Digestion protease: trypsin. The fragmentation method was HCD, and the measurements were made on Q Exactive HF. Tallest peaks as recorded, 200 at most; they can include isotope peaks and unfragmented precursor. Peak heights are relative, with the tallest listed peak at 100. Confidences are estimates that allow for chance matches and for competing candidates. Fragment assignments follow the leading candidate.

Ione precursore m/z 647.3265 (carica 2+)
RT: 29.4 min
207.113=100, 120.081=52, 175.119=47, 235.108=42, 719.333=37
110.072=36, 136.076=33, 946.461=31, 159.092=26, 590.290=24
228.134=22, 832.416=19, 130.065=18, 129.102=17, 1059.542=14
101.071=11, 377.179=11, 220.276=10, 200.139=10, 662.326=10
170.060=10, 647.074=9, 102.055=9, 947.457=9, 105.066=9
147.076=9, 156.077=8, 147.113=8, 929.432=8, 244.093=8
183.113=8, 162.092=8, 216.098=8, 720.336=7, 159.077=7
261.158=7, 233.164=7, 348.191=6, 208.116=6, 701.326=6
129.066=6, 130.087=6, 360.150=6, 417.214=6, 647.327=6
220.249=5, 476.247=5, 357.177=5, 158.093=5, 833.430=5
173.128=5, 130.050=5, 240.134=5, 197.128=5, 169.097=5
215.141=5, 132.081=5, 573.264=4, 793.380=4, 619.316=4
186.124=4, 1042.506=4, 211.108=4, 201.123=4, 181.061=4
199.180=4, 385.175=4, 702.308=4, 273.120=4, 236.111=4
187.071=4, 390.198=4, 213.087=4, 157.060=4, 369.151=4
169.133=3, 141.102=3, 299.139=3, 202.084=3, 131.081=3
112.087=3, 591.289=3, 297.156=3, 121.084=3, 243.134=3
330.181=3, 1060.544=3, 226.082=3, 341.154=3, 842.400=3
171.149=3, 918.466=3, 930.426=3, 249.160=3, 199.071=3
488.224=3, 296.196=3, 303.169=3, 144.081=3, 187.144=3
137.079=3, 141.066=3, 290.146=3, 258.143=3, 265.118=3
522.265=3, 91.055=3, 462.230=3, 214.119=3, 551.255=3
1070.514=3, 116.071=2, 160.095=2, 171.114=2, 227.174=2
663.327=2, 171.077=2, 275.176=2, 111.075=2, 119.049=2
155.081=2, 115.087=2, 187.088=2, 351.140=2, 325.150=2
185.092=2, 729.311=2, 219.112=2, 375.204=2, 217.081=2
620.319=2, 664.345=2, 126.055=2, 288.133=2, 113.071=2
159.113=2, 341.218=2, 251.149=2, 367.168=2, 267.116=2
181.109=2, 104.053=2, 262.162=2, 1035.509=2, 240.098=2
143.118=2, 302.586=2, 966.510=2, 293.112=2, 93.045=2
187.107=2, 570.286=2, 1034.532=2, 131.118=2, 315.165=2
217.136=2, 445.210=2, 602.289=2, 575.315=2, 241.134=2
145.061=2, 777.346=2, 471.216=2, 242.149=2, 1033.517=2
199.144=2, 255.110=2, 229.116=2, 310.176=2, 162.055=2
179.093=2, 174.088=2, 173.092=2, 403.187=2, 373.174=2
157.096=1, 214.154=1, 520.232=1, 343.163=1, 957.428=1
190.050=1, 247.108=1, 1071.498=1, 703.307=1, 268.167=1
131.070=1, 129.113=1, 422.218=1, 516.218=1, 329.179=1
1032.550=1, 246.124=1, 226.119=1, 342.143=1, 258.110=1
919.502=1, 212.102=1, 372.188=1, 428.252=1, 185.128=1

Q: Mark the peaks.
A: 175.119 [y1]; 290.146 [y2]; 377.179 [y3]; 476.247 [y4]; 590.290 [y5]; 719.333 [y6]; 832.416 [y7]; 946.461 [y8]; 1059.542 [y9]; 235.108 [b2]; 348.191 [b3]; 462.230 [b4]; 575.315 [b5]; 158.093 [y1-NH3]; 273.120 [y2-NH3]; 360.150 [y3-NH3]; 573.264 [y5-NH3]; 701.326 [y6-H2O]; 702.308 [y6-NH3]; 929.432 [y8-NH3]; 330.181 [b3-H2O]; 445.210 [b4-NH3]; 207.113 [a2]; 647.327 [precursor++]; 159.113 [internal-VS-CO]; 169.097 [internal-VS-H2O]; 186.124 [internal-NV-CO]; 187.107 [internal-VS]; 200.139 [internal-LN-CO]; 214.119 [internal-NV]; 215.141 [internal-IE-CO]; 216.098 [internal-EN-CO]; 226.082 [internal-EN-H2O]; 228.134 [internal-LN]; 233.164 [internal-FL-CO]; 243.134 [internal-IE]; 244.093 [internal-EN]; 261.158 [internal-FL]; 325.150 [internal-ENV-H2O]; 341.218 [internal-LNI]; 343.163 [internal-ENV]; 357.177 [internal-NIE]; 375.204 [internal-FLN]; 102.055 [immonium E]; 112.087 [immonium R-NH3]; 120.081 [immonium F]; 129.113 [immonium R]; 121.084 [immonium F M+1]; 208.116 [a2 M+1]; 236.111 [b2 M+1]; 262.162 [internal-FL M+1]; 591.289 [y5 M+1]; 703.307 [y6-NH3 M+1]; 720.336 [y6 M+1]; 947.457 [y8 M+1]; 1060.544 [y9 M+1]

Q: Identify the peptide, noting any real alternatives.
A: SFLNIENVSDR (confidence 99%)

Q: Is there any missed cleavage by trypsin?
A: The peptide contains none.

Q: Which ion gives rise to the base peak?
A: m/z 207.113 is a2: the first 2 residues (SF), charge 1+, minus CO.